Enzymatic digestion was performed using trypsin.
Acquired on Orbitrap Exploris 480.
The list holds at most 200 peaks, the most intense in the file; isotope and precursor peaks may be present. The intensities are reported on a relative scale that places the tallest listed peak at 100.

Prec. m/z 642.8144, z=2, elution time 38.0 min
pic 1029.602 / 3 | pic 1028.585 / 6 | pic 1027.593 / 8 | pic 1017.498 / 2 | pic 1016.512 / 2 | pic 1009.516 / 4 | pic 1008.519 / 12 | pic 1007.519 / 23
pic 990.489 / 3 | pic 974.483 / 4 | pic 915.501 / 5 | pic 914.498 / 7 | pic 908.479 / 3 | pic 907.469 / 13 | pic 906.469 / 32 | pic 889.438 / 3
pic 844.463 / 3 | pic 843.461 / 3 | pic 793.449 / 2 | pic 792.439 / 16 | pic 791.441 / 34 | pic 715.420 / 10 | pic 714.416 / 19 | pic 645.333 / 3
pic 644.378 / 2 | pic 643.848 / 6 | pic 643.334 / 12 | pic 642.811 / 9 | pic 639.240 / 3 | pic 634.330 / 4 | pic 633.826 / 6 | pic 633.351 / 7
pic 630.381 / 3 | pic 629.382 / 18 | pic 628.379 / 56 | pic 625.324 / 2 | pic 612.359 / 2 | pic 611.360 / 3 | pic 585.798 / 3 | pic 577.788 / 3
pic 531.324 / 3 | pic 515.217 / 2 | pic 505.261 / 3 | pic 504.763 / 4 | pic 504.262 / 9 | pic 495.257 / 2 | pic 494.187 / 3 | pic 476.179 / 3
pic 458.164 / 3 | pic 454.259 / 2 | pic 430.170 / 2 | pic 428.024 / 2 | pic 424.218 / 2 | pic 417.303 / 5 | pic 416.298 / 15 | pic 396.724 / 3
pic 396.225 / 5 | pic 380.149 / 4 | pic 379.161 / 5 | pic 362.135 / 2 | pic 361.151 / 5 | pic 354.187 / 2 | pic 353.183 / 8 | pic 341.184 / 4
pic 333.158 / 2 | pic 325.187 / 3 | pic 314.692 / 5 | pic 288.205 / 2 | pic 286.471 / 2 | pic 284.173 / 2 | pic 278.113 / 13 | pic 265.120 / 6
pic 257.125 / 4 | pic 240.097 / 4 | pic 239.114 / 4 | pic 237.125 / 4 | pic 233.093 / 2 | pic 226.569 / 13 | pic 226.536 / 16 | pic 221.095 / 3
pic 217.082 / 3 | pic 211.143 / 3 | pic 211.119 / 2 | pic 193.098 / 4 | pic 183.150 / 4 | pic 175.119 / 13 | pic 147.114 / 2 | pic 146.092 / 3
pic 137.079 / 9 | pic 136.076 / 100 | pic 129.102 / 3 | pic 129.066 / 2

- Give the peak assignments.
  136.076 → Imm-Y
628.379 → y5
791.441 → y6
906.469 → y7
1007.519 → y8
629.382 → y5+i
792.439 → y6+i
416.298 → y3
907.469 → y7+i
278.113 → b3
175.119 → y1
1008.519 → y8+i
504.262 → y8^2
642.811 → precursor^2
137.079 → Imm-Y+i
265.120 → YT internal
379.161 → b4
314.692 → y5^2
417.303 → y3+i
361.151 → b4-H2O
396.225 → y6^2
237.125 → YT-CO internal
341.184 → PDK internal
504.763 → y8^2+i
1009.516 → y8+2i
531.324 → y4
217.082 → TD internal
908.479 → y7+2i
585.798 → y9^2
639.240 → b6-H2O
476.179 → b5-H2O
396.724 → y6^2+i
630.381 → y5+2i
990.489 → y8-NH3
505.261 → y8^2+2i
494.187 → b5
889.438 → y7-NH3
495.257 → y8-H2O^2
793.449 → y6+2i
288.205 → y2

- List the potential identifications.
  GGYTDYPDKLR (0.99)

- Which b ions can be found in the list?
  b3, b4 and b5.

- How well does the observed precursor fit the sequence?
  The theoretical m/z is 642.8146, which gives an error of -0.3 ppm.

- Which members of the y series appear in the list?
  y1, y2, y3, y4, y5, y6, y7, y8 and y9.